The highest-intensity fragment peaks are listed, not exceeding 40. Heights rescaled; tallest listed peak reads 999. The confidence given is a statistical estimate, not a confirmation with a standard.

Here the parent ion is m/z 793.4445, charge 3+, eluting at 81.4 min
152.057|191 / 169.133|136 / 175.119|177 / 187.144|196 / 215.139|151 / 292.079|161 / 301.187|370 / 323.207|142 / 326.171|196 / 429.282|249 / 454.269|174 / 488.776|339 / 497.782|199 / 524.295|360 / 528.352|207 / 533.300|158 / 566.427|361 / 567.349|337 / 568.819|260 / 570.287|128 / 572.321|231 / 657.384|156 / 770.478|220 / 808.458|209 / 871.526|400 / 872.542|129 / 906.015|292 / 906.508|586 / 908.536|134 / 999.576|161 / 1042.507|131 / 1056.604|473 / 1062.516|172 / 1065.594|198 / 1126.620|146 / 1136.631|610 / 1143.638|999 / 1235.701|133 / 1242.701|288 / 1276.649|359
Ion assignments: 301.187 [y3] | 429.282 [y4] | 528.352 [y5] | 770.478 [y7] | 871.526 [y8] | 999.576 [y9] | 1056.604 [y10] | 1143.638 [y11] | 572.321 [y11++] | 1242.701 [y12] | 454.269 [b4] | 567.349 [b5] | 808.458 [b8] | 497.782 [b10++] | 1065.594 [b11] | 533.300 [b11++] | 1136.631 [b12] | 568.819 [b12++] | 1235.701 [b13] | 1126.620 [y11-NH3] | 488.776 [b10-H2O++] | 524.295 [b11-H2O++] | 187.144 [int(TI-CO)] | 215.139 [int(TI)] | 326.171 [int(PVE)]
Best match: KPVELPSGVSAAVSGQTIEVKGPK
How sure: 99%
Mods: none | Molecular formula: C105H180N28O34 | Calculated monoisotopic mass: 2377.3217 Da | Explained intensity: 69% | Bonds covered: 14 of 23 | Protein match: Large ribosomal subunit protein uL6 (rplF, Q5LW43) | Organism: Ruegeria pomeroyi | Residues the ladder does not order: K1-E4, P6-G8, V9-S10, I18-E19, G22-K24

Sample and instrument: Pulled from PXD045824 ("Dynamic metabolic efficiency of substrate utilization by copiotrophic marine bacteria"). Species listed for the study: Alteromonas macleodii and Ruegeria pomeroyi DSS-3. The sample: strain: DSS-3; material: cells; medium: glucose + acetate. The digesting enzyme was trypsin. Instrument: Orbitrap Fusion.